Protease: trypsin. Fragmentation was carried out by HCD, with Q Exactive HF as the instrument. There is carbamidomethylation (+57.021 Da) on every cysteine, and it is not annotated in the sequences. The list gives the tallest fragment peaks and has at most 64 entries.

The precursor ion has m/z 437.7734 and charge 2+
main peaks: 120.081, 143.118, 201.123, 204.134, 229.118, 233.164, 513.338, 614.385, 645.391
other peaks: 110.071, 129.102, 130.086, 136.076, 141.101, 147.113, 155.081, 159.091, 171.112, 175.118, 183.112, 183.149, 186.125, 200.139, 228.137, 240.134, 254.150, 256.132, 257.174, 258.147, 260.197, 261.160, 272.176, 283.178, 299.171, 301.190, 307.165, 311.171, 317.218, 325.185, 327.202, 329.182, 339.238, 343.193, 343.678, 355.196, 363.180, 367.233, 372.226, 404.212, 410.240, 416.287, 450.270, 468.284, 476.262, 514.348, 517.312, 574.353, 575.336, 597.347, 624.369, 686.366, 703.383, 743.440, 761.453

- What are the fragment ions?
  147.113 is y_1+, 260.197 is y_2+, 416.287 is y_4+, 513.338 is y_5+, 257.174 is y_5++, 614.385 is y_6+, 761.453 is y_7+, 261.160 is b_2+, 129.102 is y_1-H2O+, 130.086 is y_1-NH3+, 743.440 is y_7-H2O+, 372.226 is y_7-H2O++, 597.347 is b_6-H2O+, 233.164 is a_2+, 254.150 is int. PGV, 355.196 is int. TPGV, 367.233 is int. PGVI, 120.081 is imm. F

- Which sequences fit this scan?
  LFTPGVIK
Conf.: very high
Likely co-fragmented peptide: GLQVLMGR (2+), giving 171.112 is b_2+, 175.118 is y_1+, 299.171 is b_3+, 363.180 is y_3+, 476.262 is y_4+, 575.336 is y_5+